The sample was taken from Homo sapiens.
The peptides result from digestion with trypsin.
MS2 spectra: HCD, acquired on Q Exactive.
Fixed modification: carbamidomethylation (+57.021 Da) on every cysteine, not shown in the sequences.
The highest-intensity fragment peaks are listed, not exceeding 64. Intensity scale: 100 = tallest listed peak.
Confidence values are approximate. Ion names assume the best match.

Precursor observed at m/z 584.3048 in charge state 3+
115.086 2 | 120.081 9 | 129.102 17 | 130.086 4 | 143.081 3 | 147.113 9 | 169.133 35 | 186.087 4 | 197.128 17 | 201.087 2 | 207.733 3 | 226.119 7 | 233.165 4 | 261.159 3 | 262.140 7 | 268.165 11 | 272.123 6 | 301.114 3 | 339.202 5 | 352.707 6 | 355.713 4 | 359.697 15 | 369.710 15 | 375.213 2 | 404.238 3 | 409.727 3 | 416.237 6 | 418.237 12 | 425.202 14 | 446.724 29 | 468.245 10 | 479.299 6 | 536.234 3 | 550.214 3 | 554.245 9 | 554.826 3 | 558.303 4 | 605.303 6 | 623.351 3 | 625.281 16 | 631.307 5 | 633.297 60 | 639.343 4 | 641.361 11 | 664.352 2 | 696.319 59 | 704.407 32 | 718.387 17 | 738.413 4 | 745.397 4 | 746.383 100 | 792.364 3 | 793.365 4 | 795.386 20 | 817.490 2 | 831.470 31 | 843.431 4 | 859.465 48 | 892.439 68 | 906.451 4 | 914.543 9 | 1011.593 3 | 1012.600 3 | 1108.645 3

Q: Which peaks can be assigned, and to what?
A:
147.113  y1 +K
262.140  y2 +D
425.202  y3 +Y
554.245  y4 +E
625.281  y5 +A
696.319  y6 +A
795.386  y7 +V
892.439  y8 +P
446.724  y8++
375.213  b3 +FAR
633.297  b5 +EE
746.383  b6 +I
859.465  b7 +I
129.102  y1-H2O
130.086  y1-NH3
536.234  y4-H2O
605.303  a5
718.387  a6
831.470  a7
115.086  internal AA-CO
143.081  internal AA
169.133  internal PV-CO
197.128  internal PV
201.087  internal AE
268.165  internal PVA
272.123  internal AAE
339.202  internal PVAA
468.245  internal PVAAE
631.307  internal PVAAEY
120.081  immonium F

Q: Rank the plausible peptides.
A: FAREEIIPVAAEYDK
Est. probability: 99%
Not ruled out: -
Apparently also in the isolation window: GQDIKVPPPLPQFGKK (3+, m/z 583.67): b2 186.087, b3 301.114, y4 479.299, b6 641.361, y6 704.407, b7 738.413, y7 817.490, y8 914.543, y9 1011.593, y10 1108.645